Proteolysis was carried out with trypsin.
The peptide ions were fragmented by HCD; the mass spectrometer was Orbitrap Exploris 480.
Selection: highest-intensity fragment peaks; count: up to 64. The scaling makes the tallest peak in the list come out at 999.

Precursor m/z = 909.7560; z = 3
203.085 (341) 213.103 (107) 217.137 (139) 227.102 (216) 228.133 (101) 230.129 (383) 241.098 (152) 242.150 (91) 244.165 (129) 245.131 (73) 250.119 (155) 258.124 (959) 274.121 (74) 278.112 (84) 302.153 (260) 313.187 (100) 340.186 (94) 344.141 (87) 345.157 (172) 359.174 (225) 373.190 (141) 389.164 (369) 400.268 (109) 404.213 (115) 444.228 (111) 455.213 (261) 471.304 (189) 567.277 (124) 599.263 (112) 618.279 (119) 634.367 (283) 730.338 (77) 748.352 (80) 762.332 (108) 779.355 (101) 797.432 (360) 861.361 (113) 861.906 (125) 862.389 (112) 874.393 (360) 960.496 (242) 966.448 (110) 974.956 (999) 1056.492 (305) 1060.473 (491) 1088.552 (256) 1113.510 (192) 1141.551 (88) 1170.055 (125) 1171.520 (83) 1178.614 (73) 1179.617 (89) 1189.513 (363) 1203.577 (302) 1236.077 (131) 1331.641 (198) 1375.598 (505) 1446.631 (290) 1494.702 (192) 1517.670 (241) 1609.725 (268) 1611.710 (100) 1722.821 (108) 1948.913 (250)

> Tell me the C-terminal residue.
Lysine, i.e. K.

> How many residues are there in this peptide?
Its length is 21 residues.

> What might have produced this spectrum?
WAMLNYPEIDYQDQYYYARPK
Confidence: 0.99

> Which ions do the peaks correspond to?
{"217.14": "internal ML-CO", "227.10": "internal PE", "228.13": "internal LN", "230.13": "a2+", "244.17": "y2+", "245.13": "internal ML", "250.12": "internal NY-CO", "258.12": "b2+", "278.11": "internal NY", "340.19": "internal PEI", "359.17": "internal MLN", "389.16": "b3+", "400.27": "y3+", "455.21": "internal PEID", "471.30": "y4+", "599.26": "b5-NH3+", "618.28": "internal PEIDY", "634.37": "y5+", "762.33": "b6-NH3+", "779.36": "b6+", "797.43": "y6+", "861.91": "y13++", "960.50": "y7+", "966.45": "y15-NH3++", "974.96": "y15++", "1056.49": "y16++", "1088.55": "y8+", "1113.51": "y17++", "1170.06": "y18++", "1203.58": "y9+", "1331.64": "y10+", "1494.70": "y11+", "1609.73": "y12+", "1722.82": "y13+", "1948.91": "y15+"}
Probable co-eluting peptide: MAVAAWEWGSYYGEAK, 2+, precursor 909.91. Ions: b2+ 203.09, b3+ 302.15, b4+ 373.19, y4+ 404.21, b5+ 444.23, y5+ 567.28, y6+ 730.34, y8+ 874.39, y9+ 1060.47, y10+ 1189.51, y11+ 1375.60, y12+ 1446.63, y13+ 1517.67